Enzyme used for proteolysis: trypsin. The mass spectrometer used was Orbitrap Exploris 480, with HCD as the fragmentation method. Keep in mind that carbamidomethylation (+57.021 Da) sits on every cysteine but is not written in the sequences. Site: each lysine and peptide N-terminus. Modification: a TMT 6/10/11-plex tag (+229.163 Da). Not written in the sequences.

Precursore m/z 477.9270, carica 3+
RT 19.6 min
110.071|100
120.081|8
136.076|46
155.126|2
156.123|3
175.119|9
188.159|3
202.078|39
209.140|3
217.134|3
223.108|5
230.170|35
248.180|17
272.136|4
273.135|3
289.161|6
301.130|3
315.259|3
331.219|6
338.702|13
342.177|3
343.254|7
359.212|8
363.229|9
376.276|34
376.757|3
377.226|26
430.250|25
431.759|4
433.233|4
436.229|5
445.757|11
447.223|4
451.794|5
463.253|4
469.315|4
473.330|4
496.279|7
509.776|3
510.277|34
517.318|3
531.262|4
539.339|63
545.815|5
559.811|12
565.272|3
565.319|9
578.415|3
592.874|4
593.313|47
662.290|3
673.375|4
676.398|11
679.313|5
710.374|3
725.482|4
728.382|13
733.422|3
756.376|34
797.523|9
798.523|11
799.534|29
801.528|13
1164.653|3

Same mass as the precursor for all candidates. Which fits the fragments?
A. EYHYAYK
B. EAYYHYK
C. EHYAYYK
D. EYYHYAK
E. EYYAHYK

Selected: B, EAYYHYK. Match counts for b and y ions: 4 for A, 9 for B, 5 for C, 2 for D and 7 for E.

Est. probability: 98%
Identified fragments: 110.071 Imm-H | 539.339 y2 | 593.313 b3 | 136.076 Imm-Y | 230.170 intact tag | 376.276 y1 | 756.376 b4 | 430.250 b2 | 338.702 y3^2+ | 728.382 a4 | 676.398 y3 | 565.319 a3 | 359.212 b1 | 331.219 a1 | 447.223 b5^2+ | 273.135 int YH-CO | 301.130 int YH